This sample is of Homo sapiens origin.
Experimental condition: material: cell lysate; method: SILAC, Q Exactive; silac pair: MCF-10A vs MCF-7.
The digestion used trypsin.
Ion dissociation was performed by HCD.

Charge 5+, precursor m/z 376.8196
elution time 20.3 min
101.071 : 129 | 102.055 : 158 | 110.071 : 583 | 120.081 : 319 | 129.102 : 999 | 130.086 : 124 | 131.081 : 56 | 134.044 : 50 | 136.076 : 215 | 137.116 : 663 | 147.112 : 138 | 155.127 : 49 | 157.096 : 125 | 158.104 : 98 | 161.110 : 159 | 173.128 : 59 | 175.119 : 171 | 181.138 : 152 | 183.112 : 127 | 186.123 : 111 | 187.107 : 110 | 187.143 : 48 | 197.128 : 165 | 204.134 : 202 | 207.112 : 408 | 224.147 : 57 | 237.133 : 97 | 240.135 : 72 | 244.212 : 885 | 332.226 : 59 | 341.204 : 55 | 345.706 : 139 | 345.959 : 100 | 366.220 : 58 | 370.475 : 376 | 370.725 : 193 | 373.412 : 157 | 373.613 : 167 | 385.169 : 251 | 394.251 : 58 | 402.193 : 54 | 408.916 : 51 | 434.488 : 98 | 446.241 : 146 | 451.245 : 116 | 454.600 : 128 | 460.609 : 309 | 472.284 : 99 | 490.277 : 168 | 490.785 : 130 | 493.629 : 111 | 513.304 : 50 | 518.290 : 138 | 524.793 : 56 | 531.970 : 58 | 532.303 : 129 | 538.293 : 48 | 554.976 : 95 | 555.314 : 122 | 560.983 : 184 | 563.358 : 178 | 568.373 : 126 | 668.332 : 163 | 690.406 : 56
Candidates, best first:
1. KASDVHEVRKVLGEKGK (99%)
Mods: none
Molecular formula: C81H142N26O25
Calculated mass: 1879.0639 Da
Backbone bonds with an ion: 8 of 16
Protein match: Pyruvate kinase PKM (PKM, P14618)
Residues: 247-263
Species: Homo sapiens
Precursor neutral mass: 1879.062 Da
Labelled peaks:
y1 147.112
y2 204.134
y3 332.226
y5 518.290
y12^2+ 690.406
y12^3+ 460.609
y13^3+ 493.629
y14^3+ 531.970
y15^3+ 560.983
b4 402.193
y1-18 129.102
y1-17 130.086
y2-18 186.123
y2-17 187.107
y3-17^2+ 158.104
b2-17 183.112
b4-17 385.169
precursor-17^5+ 373.412
immonium E 102.055
immonium H 110.071
precursor-17^5+ M+1 373.613